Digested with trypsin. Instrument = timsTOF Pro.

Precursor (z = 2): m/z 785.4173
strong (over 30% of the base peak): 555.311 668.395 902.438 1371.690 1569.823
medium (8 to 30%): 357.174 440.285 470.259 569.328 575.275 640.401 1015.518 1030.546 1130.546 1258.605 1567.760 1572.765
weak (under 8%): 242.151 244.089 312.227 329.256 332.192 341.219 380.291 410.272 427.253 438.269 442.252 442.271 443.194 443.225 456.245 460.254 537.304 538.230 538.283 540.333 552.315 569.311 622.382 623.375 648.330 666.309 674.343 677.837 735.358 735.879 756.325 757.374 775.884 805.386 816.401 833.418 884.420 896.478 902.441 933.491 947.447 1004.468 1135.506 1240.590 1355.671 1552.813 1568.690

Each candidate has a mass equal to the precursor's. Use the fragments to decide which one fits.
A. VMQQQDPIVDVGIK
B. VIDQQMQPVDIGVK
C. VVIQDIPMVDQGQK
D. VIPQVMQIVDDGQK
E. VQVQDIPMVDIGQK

Option: C; peptide: VVIQDIPMVDQGQK. Tally of matched b and y ions: 1 for A, 2 for B, 16 for C, 4 for D and 2 for E.

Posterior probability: 0.99
Marked peaks:
- 1569.823: parent
- 555.311: b5
- 668.395: b6
- 1371.690: y12
- 1258.605: y11
- 357.174: int IQD
- 575.275: y5
- 470.259: int IQDI
- 1015.518: y9
- 440.285: b4
- 640.401: a6
- 1130.546: y10
- 312.227: b3
- 674.343: y6
- 456.245: int VIQD
- 1240.590: y11-H2O
- 538.283: b5-NH3
- 884.420: y8-H2O
- 460.254: y4
- 805.386: y7
- 677.837: y12-NH3^2+
- 443.225: y4-NH3
- 896.478: b8
- 902.441: y8
- 735.879: y13^2+
- 443.194: int PMVD
- 537.304: b5-H2O
- 341.219: int VIQ
- 332.192: y3
Probably mixed in: FFENPVVSSAVESR (2+), giving b4 538.230, y6 648.330, y7 735.358, b7 833.418, y9 933.491, y10 1030.546